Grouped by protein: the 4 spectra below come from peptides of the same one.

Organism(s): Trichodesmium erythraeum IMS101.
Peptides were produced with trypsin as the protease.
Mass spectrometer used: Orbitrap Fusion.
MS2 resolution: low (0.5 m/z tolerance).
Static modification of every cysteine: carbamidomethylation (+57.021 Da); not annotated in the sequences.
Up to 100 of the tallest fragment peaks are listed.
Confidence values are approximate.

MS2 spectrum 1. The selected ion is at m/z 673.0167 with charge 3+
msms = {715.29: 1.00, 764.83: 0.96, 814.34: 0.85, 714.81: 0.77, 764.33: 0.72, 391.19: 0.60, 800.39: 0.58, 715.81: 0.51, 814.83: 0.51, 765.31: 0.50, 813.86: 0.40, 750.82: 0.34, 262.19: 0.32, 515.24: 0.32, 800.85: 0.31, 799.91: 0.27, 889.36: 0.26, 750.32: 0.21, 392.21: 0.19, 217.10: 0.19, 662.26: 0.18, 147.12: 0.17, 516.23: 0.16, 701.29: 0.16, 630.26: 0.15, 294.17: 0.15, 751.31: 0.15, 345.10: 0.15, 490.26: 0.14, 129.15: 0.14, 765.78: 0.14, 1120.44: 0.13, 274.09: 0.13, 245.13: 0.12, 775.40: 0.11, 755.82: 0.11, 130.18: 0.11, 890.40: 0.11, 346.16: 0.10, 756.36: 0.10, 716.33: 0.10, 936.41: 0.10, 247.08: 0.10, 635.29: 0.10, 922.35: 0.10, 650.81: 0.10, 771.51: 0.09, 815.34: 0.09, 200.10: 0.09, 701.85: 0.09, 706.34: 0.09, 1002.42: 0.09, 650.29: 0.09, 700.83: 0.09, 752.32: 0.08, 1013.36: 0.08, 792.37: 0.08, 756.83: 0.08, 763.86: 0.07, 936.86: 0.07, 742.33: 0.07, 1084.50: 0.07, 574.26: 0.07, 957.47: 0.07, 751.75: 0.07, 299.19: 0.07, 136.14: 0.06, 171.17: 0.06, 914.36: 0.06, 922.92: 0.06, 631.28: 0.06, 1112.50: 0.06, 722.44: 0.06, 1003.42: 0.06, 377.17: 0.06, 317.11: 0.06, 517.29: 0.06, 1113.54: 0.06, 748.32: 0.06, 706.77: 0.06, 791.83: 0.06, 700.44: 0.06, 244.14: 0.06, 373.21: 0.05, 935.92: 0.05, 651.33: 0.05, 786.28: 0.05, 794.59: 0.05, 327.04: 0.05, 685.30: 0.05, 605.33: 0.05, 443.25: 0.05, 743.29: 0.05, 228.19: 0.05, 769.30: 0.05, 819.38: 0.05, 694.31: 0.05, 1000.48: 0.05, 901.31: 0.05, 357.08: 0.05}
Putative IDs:
1) RSGVDDRPLSSEEVVPFK [0.99]
Fragment annotation: b13(2+) = 715.29 | b14(2+) = 764.83 | b15(2+) = 814.34 | y3 = 391.19 | b5 = 515.24 | y3 iso1 = 392.21 | y1 = 147.12 | y6-NH3 = 701.29 | b6 = 630.26 | y2 = 294.17 | y4 = 490.26 | a1 or y1-H2O = 129.15 | b17(2+) = 936.41 | b12(2+) = 650.81 | b6 iso1 = 631.28 | y6-H2O = 700.44 | b2 = 244.14 | y3-H2O = 373.21 | b7 = 786.28 | b7-NH3 = 769.30 | y12(2+) = 694.31

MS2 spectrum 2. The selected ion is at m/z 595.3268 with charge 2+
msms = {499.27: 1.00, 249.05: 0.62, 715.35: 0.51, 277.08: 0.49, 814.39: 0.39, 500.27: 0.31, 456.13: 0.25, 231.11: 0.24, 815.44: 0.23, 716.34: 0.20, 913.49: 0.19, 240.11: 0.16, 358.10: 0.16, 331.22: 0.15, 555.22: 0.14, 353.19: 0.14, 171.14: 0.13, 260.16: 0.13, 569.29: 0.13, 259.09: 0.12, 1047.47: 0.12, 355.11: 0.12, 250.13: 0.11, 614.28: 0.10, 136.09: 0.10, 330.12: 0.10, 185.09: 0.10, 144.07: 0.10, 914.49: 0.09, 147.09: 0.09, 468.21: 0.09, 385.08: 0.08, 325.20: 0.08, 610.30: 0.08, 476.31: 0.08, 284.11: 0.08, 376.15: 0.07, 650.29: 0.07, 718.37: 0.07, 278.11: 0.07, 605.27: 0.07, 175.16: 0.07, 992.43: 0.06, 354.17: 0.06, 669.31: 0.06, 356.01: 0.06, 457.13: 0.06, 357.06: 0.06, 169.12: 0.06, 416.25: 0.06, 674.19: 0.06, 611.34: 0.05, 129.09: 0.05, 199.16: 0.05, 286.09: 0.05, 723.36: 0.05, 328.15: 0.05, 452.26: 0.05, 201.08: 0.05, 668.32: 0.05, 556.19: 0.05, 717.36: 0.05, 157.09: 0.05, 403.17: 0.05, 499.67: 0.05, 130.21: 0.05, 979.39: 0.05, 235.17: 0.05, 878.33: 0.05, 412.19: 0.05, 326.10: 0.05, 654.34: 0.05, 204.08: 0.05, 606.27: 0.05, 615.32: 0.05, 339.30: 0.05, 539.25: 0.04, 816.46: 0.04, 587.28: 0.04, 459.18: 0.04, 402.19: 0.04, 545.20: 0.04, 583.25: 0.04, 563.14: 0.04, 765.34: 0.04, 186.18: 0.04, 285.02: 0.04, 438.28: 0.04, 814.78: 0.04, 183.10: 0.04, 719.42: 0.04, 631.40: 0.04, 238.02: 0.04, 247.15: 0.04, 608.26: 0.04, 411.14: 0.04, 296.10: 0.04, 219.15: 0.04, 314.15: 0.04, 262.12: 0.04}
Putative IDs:
1) EFVVTDPAAIK [0.99]
Fragment annotation: y5 = 499.27 | a2 = 249.05 | y7 = 715.35 | b2 = 277.08 | y8 = 814.39 | y7 iso1 = 716.34 | y9 = 913.49 | b3-H2O = 358.10 | y3 = 331.22 | y2 = 260.16 | b2-H2O = 259.09 | y6 = 614.28 | y9 iso1 = 914.49 | y1 = 147.09 | b3 = 376.15 | y1-H2O = 129.09 | y6 iso1 = 615.32 | y4 = 402.19 | y3-NH3 = 314.15

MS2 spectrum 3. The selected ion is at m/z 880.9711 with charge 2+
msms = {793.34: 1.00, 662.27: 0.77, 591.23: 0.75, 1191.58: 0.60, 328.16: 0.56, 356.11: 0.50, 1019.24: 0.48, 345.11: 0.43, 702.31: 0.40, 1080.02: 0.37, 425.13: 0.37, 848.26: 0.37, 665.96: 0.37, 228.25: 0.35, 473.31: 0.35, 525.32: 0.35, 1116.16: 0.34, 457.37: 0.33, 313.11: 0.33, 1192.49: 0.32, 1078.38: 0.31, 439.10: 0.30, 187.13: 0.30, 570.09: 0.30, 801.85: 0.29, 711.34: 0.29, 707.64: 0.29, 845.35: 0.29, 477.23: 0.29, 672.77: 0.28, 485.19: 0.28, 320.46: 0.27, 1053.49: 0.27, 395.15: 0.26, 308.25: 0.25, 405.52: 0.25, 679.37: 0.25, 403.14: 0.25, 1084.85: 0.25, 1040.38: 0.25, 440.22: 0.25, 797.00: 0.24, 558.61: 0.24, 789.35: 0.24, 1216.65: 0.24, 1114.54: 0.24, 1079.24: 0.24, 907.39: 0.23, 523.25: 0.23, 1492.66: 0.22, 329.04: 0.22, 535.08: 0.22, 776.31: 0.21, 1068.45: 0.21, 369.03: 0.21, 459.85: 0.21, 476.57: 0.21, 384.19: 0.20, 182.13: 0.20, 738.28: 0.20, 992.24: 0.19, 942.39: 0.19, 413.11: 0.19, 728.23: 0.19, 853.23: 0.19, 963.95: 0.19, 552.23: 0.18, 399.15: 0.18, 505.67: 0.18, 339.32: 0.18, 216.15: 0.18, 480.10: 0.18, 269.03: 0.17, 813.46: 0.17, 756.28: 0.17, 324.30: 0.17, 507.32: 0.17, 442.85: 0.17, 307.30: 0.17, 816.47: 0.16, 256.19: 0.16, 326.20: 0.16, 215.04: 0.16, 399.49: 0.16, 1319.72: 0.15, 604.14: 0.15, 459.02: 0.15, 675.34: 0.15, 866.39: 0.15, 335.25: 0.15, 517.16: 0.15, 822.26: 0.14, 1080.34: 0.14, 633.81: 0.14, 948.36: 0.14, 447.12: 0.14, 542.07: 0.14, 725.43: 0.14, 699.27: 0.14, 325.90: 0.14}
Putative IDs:
1) TLLEIIDAVMADIESK [0.99]
Fragment annotation: y7 = 793.34 | y6 = 662.27 | y5 = 591.23 | y11 = 1191.58 | b3 = 328.16 | y3-H2O = 345.11 | b4 = 457.37 | y11 iso1 = 1192.49 | y10 = 1078.38 | a2 = 187.13 | y10 iso1 = 1079.24 | y7-NH3 = 776.31 | b5-H2O = 552.23 | b2 = 215.04

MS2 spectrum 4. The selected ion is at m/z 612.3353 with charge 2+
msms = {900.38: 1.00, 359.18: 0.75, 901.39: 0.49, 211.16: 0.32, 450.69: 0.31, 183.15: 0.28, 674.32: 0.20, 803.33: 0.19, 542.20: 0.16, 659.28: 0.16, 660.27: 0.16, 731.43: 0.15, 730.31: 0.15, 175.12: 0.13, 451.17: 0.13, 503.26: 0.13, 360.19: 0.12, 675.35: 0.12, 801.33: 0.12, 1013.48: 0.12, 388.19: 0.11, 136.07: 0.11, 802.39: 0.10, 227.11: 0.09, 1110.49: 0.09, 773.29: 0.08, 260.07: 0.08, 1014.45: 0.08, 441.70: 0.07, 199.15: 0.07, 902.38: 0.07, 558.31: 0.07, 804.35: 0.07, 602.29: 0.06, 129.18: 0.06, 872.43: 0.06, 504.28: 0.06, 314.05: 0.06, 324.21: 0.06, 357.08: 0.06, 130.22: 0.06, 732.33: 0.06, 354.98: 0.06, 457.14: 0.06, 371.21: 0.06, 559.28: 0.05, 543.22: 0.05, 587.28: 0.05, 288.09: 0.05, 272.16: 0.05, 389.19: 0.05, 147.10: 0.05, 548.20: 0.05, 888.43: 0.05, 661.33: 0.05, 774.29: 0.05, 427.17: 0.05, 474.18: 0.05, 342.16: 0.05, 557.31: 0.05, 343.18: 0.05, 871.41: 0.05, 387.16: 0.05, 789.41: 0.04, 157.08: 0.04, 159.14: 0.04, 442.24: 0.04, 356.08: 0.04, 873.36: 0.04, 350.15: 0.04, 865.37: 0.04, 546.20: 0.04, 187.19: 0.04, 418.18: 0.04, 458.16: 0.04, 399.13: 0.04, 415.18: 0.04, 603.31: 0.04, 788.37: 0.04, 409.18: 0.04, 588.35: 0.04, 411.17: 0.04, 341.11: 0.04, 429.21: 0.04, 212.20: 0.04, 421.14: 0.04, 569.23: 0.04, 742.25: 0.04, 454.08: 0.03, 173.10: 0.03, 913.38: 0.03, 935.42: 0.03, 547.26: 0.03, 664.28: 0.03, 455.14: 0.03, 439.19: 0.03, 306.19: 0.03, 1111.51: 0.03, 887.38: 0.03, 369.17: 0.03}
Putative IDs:
1) IPLPESLDPSR [0.99]
Fragment annotation: y8 = 900.38 | y3 = 359.18 | y8 iso1 = 901.39 | b2 = 211.16 | y8(2+) = 450.69 | a2 = 183.15 | y6 = 674.32 | y7 = 803.33 | y1 = 175.12 | y3 iso1 = 360.19 | y9 = 1013.48 | y10 = 1110.49 | y9 iso1 = 1014.45 | y7 iso1 = 804.35 | b3 = 324.21 | y4-NH3 = 457.14 | y5 = 587.28 | y4 = 474.18 | y3-NH3 = 342.16 | y1-H2O = 157.08 | b8 = 865.37 | y5-H2O = 569.23 | b3-H2O = 306.19 | y10 iso1 = 1111.51

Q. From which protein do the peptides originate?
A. Uncharacterized protein (Tery_5011, Q10V01).

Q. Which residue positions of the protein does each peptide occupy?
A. RSGVDDRPLSSEEVVPFK (234-251), EFVVTDPAAIK (309-319), IPLPESLDPSR (494-504), TLLEIIDAVMADIESK (560-575).

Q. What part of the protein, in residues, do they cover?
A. 56 of its 609 residues (9%).